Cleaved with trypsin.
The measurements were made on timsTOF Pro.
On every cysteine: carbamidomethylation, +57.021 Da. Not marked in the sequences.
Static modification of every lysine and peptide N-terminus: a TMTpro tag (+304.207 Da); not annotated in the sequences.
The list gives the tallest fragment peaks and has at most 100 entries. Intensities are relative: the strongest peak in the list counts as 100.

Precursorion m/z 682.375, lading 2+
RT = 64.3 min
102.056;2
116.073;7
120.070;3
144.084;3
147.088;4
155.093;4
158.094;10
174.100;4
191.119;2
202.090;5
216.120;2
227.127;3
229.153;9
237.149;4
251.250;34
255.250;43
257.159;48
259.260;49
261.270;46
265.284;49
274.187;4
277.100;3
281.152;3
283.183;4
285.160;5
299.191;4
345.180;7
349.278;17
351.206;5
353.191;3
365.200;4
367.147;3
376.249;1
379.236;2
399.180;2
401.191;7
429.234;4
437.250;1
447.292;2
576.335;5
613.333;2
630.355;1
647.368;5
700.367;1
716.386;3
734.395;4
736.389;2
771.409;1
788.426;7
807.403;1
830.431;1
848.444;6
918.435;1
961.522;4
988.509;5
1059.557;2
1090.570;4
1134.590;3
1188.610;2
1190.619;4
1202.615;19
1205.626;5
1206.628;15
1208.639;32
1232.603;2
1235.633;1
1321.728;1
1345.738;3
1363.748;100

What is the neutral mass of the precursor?
M = (m/z − 1.00728) × 2 = 1362.735 Da.

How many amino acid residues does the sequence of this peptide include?
It has 10 residues.

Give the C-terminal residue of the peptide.
Arginine [R].

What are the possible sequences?
* AAEASNLEVR: 99%

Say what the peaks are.
102.056  imm E
158.094  y1-NH3
257.159  y2-NH3
274.187  y2
376.249  b1
447.292  b2
576.335  b3
613.333  y5-NH3
630.355  y5
647.368  b4
700.367  y6-NH3
716.386  b5-H2O
734.395  b5
771.409  y7-NH3
788.426  y7
830.431  b6-H2O
848.444  b6
961.522  b7
988.509  y9
1090.570  b8
1363.748  precursor

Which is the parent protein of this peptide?
Rho guanine nucleotide exchange factor 2 (Arhgef2, G3HGA3), residues 874 to 883.

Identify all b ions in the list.
b1, b2, b3, b4, b5, b6, b7 and b8.